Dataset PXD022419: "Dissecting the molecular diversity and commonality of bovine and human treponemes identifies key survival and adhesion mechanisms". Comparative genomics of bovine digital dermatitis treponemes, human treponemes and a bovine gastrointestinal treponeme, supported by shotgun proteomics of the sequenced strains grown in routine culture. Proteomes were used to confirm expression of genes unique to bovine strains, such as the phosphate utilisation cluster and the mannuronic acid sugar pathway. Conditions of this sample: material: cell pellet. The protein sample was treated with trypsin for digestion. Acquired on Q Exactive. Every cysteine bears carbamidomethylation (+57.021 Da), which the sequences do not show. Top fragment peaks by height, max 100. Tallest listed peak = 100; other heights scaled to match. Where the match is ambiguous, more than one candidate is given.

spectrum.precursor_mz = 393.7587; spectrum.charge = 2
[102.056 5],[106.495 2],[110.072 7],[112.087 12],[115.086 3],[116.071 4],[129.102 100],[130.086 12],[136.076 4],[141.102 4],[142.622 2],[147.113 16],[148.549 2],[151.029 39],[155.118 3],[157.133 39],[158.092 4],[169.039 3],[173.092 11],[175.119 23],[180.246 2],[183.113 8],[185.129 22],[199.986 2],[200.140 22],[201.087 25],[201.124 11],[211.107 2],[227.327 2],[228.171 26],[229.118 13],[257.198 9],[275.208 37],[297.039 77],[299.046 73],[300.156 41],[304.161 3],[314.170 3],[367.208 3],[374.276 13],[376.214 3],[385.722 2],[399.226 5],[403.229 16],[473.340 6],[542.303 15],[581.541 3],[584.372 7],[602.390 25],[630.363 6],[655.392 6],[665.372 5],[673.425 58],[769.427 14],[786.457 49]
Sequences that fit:
* IAEVVKK (confidence 99%)
Mods: none
Calculated monoisotopic mass: 785.5011 Da
Mass error: +2.2 ppm
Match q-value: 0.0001
Precursor neutral mass: 785.503 Da
Residues the ladder does not order: none
Interpreted peaks:
147.113  y1 +K
275.208  y2 +K
374.276  y3 +V
473.340  y4 +V
602.390  y5 +E
673.425  y6 +A
185.129  b2 +IA
314.170  b3 +E
129.102  y1-H2O
130.086  y1-NH3
257.198  y2-H2O
584.372  y5-H2O
157.133  a2
300.156  int(AEV)
399.226  int(AEVV)
102.056  E immonium